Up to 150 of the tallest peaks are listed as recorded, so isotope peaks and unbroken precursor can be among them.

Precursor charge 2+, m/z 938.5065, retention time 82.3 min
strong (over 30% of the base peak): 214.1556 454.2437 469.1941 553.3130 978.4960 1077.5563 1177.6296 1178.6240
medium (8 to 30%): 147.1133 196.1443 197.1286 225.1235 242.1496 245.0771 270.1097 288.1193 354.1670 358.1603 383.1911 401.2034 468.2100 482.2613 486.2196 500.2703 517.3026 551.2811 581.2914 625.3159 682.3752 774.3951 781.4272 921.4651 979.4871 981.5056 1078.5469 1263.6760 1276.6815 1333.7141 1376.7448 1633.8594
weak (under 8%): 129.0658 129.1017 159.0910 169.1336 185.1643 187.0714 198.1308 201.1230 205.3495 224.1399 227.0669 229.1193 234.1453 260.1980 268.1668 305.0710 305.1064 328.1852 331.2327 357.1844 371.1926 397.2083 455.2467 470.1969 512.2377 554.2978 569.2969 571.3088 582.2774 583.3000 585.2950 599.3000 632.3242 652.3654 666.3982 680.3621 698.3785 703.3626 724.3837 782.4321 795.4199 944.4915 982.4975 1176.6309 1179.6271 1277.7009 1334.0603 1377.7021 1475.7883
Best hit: DATIVLSVVGFAADGEALK
Confidence: 99%
Mods: none | Elemental formula: C84H138N20O28 | Precursor mass error: -0.3 ppm | Intensity explained: 29% | Cleavages seen: 16 of 18 | Organism: Sordaria macrospora | Measured neutral mass: 1874.998 Da | Residues the ladder does not order: D1-A2, G15-E16
Annotation: y1-H2O 129.10 | y1 147.11 | b2 187.07 | y2 260.20 | b3-H2O 270.11 | b3 288.12 | y3 331.23 | internal GEAL 371.19 | b4-H2O 383.19 | b4 401.20 | b5-H2O 482.26 | b5 500.27 | y5 517.30 | y6 632.32 | y14-NH3++ 680.36 | b7-H2O 682.38 | y7 703.36 | y8 774.40 | y9 921.47 | y10 978.50 | y11 1077.56 | y12 1176.63 | y13 1263.68 | y14 1376.74 | y15 1475.79

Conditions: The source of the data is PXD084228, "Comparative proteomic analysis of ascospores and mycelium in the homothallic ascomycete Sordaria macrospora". This sample is of Sordaria macrospora origin. Sample details: genotype: wild type; medium: SWG medium. The digestion used trypsin. Acquisition details: instrument Q Exactive HF, fragmentation HCD.